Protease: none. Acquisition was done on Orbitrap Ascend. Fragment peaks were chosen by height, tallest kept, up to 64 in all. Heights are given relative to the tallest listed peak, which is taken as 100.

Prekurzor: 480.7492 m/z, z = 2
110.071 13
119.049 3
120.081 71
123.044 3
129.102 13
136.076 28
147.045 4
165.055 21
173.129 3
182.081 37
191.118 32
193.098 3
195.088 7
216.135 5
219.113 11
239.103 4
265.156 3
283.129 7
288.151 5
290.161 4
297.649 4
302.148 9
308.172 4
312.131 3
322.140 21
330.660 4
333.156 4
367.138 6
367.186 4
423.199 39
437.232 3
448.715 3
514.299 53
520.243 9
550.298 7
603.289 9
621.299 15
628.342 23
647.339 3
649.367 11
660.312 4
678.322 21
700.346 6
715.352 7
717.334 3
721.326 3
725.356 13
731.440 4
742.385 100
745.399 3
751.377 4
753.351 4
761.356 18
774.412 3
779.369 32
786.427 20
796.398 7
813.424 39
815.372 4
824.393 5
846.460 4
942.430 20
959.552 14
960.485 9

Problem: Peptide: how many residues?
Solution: 8 residues long.

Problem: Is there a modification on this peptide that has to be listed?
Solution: No, there is none to report.

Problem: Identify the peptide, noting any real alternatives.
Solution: FANNPREL (near certain, 99%)

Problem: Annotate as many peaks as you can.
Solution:
- y_4, 514.299
- y_5, 628.342
- y_6, 742.385
- y_7, 813.424
- b_2, 219.113
- b_3, 333.156
- y_6-NH3, 725.356
- y_7-NH3, 796.398
- a_2, 191.118
- parent, 960.485
- imm(F), 120.081
Another precursor seems to contribute: HGIDPTGTY, 2+, precursor 480.73. Ions: y_1 182.081, b_2 195.088, y_2 283.129, b_3 308.172, b_4 423.199, b_6 621.299, b_7 678.322, b_8 779.369